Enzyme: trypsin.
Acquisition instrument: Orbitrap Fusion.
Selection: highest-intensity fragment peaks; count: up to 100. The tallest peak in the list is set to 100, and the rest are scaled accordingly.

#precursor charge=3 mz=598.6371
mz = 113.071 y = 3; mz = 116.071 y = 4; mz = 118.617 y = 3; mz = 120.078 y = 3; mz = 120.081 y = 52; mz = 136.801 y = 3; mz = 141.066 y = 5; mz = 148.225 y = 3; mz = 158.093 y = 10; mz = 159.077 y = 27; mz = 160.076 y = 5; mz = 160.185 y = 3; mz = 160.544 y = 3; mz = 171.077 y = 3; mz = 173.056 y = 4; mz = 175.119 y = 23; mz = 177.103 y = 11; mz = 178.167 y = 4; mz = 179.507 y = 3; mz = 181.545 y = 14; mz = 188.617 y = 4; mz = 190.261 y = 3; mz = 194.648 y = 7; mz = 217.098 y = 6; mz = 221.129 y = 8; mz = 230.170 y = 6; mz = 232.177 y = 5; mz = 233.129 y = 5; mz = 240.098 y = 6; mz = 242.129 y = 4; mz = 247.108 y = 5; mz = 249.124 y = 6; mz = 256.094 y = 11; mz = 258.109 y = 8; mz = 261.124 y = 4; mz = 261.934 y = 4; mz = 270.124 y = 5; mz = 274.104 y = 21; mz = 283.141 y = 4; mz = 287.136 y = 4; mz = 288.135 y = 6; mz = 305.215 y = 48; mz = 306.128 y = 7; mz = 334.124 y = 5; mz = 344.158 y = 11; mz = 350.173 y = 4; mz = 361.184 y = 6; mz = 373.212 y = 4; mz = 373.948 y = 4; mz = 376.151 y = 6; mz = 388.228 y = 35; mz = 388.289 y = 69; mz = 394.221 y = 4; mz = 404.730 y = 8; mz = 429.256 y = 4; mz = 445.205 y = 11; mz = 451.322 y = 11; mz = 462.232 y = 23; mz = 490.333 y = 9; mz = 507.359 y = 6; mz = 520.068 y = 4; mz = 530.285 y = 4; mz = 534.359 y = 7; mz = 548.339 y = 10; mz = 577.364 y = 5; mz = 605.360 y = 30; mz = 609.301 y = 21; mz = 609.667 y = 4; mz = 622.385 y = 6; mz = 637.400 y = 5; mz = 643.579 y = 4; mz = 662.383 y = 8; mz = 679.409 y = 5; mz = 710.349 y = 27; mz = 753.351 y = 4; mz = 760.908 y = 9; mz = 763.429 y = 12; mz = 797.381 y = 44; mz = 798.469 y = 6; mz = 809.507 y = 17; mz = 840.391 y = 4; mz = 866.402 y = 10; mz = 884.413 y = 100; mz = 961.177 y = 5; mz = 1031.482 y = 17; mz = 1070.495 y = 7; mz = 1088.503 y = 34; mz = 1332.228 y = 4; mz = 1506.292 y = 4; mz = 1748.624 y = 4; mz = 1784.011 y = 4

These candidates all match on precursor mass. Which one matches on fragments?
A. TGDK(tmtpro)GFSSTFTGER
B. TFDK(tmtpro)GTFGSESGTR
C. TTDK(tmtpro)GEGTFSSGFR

Candidate A.

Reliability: high, 99%
Fragment assignments:
imm(F) 120.081
b2-H2O 141.066
y1-NH3 158.093
b2 159.077
int. GD 173.056
y1 175.119
int. TF-CO 221.129
int. TF 249.124
b3-H2O 256.094
b3 274.104
y2-NH3 287.136
whole tag 305.215
y3-NH3 344.158
int. TFT 350.173
y3 361.184
b5-H2O(2+) 373.212
y4-NH3 445.205
y4 462.232
int. K(tmtpro)G 490.333
int. DK(tmtpro) 548.339
int. GDK(tmtpro) 605.360
y5 609.301
int. K(tmtpro)GF 637.400
int. GDK(tmtpro)G 662.383
y6 710.349
y11(2+) 760.908
b5 763.429
y7 797.381
y8-H2O 866.402
y8 884.413
y9 1031.482
y10-H2O 1070.495
y10 1088.503